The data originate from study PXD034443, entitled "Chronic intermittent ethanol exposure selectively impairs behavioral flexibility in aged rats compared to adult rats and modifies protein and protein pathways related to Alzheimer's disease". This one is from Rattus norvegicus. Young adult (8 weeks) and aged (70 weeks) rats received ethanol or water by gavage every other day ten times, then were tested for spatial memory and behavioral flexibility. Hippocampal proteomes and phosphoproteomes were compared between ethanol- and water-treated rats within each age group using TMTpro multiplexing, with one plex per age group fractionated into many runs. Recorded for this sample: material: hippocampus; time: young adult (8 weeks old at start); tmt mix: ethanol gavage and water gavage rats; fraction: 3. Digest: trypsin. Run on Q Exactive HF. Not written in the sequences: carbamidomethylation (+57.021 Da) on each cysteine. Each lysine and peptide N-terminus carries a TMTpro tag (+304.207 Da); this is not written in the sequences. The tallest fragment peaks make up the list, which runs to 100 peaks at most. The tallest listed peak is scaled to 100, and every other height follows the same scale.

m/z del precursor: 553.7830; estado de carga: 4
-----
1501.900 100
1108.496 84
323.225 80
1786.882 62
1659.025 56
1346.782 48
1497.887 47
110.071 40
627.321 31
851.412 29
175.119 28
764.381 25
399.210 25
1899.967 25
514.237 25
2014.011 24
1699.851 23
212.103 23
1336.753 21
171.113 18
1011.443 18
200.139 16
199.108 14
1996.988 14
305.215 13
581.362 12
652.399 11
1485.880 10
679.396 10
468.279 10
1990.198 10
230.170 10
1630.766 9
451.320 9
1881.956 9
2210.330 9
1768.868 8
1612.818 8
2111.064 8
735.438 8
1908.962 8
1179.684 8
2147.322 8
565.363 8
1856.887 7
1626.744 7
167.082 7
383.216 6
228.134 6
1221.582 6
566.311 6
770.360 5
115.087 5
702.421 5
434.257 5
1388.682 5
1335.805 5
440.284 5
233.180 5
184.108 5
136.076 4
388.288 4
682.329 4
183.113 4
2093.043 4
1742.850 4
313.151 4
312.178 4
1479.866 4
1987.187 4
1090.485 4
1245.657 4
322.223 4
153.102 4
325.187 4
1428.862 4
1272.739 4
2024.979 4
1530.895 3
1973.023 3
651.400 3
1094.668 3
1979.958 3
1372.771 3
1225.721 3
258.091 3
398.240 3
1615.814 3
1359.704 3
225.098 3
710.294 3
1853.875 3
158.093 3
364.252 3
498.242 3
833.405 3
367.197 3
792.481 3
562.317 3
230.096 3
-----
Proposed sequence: TPNLSSSLPCSHLDSHR
Chance of being right: 99%
Competing matches: n/a
Modifications: only the fixed ones; Calculated monoisotopic mass: 2211.1027 Da; Precursor mass error: +0.1 ppm; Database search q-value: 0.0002; Taxon: Rattus norvegicus; Residues whose order the peaks leave open: T1-S7
Matched peaks: immonium H (110.071); y1-NH3 (158.093); y1 (175.119); tag ion (305.215); y2 (312.178); int(PNL) (325.187); y3 (399.210); y4 (514.237); y5 (627.321); int(PCSHLD) (710.294); y6 (764.381); y7-H2O (833.405); y7 (851.412); y8 (1011.443); y9-H2O (1090.485); y9 (1108.496); y10 (1221.582)